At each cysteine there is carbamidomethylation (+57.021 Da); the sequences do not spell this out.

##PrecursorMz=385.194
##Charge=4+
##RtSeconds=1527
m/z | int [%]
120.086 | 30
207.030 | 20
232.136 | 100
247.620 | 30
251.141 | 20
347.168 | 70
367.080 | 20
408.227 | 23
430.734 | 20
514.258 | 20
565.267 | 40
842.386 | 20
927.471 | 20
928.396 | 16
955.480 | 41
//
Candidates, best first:
  QEGSHLHALAFDGR | 0.90
Chemical formula: C66H100N22O21; Calculated monoisotopic mass: 1536.7433 Da; Share of listed intensity explained: 65%; Cleavages seen: 4 of 13; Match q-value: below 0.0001; Protein match: Solute carrier family 12 member 3 (Slc12a3, P59158); Protein positions: 93-106; Species: Mus musculus; Measured neutral mass: 1536.747 Da; Residues whose order the peaks leave open: Q1-L9, G13-R14
Ion assignments: y2 (232.136), y4^2+ (247.620), y3 (347.168), b10-17^2+ (514.258), y5 (565.267), b8-18 (842.386), b9-18 (955.480)

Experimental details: The material is from Mus musculus. Protein digestion was performed with trypsin. The mass spectrometer was TripleTOF 5600.